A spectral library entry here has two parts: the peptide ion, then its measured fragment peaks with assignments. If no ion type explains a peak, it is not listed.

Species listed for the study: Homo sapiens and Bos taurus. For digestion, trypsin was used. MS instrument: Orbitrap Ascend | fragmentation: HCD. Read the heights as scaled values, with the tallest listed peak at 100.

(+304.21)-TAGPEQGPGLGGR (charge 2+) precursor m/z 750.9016
158.092 21 y1-17
175.119 40 y1
289.162 16 y3
305.216 51 intact tag
378.272 15 a1
406.261 80 b1
459.273 12 y5
477.290 57 b2
534.326 43 b3
556.330 19 y6
596.304 13 y7-17
613.344 29 y7
741.400 84 y8
760.427 64 b5
945.505 41 b7
1024.525 74 y11
1025.544 30 b8-17
1095.539 100 y12
1326.720 17 b12
Assignment confidence: very high